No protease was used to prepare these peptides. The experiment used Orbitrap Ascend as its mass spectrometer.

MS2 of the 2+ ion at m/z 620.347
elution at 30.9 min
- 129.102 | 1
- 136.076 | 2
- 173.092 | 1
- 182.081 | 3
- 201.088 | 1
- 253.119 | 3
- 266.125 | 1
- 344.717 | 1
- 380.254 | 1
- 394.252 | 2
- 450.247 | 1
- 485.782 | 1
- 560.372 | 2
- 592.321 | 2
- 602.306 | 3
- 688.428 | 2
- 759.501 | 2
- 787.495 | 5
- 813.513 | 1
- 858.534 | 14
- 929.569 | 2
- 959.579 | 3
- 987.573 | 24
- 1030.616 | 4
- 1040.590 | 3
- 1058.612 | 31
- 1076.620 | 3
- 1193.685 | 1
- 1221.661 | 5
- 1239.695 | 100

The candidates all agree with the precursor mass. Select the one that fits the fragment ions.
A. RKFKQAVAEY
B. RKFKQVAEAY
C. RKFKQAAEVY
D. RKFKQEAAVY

B, peptide RKFKQVAEAY. For the b and y ions, the match counts are 7 for A, 10 for B, 5 for C and 5 for D.

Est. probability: 0.99
Labelled peaks:
immonium Y: 136.076
AE-CO internal: 173.092
y1: 182.081
AE internal: 201.088
y2: 253.119
b5(2+): 344.717
b6(2+): 394.252
b8-NH3(2+): 485.782
b4: 560.372
b5: 688.428
a6: 759.501
b6: 787.495
b7: 858.534
a8: 959.579
b8: 987.573
a9: 1030.616
b9: 1058.612
precursor: 1239.695